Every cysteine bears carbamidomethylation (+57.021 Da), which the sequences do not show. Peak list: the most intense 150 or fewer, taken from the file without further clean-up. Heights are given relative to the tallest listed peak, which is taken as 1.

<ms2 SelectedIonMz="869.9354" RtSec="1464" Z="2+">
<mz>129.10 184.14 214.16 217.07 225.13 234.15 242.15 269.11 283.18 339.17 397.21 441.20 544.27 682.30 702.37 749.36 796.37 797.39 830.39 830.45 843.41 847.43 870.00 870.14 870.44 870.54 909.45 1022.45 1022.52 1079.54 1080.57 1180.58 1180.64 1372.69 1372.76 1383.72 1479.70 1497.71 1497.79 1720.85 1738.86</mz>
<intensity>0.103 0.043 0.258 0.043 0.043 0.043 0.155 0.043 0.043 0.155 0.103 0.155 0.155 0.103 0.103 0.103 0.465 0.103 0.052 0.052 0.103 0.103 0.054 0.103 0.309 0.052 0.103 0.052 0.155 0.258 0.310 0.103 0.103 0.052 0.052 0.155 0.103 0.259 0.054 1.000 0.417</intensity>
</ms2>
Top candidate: QIDTTTGLIHDFYSK
Est. probability: 99%
Could also be: n/a
PTMs: none; Elemental formula: C78H119N19O26; Calculated monoisotopic mass: 1737.8574 Da; Precursor mass error: -0.6 ppm; Cleavages seen: 10 of 14; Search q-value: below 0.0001; Precursor neutral mass: 1737.856 Da; Stretches of unproven order: Q1-I2, D3-T5, S14-K15
Assigned peaks: 214.16 a2+, 234.15 y2+, 242.15 b2+, 339.17 b3-H2O+, 397.21 y3+, 441.20 b4-NH3+, 544.27 y4+, 749.36 y13++, 796.37 y6+, 797.39 y14-NH3++, 909.45 y7+, 1022.52 y8+, 1079.54 y9+, 1080.57 b10+, 1180.58 y10+, 1479.70 y13-H2O+, 1497.71 y13+, 1738.86 p+

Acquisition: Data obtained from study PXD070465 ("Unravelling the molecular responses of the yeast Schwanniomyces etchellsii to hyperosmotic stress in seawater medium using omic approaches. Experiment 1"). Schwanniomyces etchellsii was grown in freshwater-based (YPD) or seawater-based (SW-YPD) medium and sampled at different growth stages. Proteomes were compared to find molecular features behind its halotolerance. Digestion of the proteins employed trypsin. Acquired on TripleTOF 6600+.